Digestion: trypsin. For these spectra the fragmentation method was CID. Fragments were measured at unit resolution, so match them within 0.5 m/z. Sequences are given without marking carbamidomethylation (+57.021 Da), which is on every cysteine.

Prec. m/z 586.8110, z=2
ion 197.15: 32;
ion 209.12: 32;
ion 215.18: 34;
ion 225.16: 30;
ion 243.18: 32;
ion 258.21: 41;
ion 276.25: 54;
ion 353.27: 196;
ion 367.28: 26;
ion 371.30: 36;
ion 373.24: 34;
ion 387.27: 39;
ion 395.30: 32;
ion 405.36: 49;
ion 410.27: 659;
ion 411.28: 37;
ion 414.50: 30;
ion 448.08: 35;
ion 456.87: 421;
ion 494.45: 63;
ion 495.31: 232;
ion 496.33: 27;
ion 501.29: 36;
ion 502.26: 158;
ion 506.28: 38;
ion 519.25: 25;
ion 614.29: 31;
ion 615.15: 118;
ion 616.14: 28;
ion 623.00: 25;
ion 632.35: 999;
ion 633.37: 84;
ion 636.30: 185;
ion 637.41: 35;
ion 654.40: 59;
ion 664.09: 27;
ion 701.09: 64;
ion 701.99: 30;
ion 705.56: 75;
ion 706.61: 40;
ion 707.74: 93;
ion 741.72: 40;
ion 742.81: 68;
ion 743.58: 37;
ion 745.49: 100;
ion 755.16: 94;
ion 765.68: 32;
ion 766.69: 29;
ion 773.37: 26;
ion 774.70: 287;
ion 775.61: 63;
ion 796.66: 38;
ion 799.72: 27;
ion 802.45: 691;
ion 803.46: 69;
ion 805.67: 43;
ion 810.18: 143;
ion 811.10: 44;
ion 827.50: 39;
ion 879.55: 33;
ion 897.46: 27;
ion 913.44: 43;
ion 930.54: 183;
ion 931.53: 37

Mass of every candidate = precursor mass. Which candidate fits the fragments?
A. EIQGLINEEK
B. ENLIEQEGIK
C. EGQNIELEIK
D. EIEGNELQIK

A, EIQGLINEEK. Matched b and y ion counts: 12 for A, 1 for B, 2 for C and 4 for D.

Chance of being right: 0.99
Interpreted peaks: 632.35 [y(5)] | 802.45 [y(7)] | 410.27 [b(4)-H2O] | 456.87 [y(8)-H2O 2+] | 353.27 [b(3)-H2O] | 636.30 [b(6)-H2O] | 930.54 [y(8)] | 502.26 [y(4)-NH3] | 745.49 [y(6)] | 633.37 [y(5) isotope] | 803.46 [y(7) isotope] | 654.40 [b(6)] | 276.25 [y(2)] | 405.36 [y(3)] | 258.21 [y(2)-H2O] | 387.27 [y(3)-H2O] | 931.53 [y(8) isotope] | 501.29 [y(4)-H2O] | 371.30 [b(3)] | 215.18 [a(2)] | 879.55 [b(8)-H2O] | 243.18 [b(2)] | 614.29 [y(5)-H2O] | 225.16 [b(2)-H2O] | 897.46 [b(8)] | 519.25 [y(4)]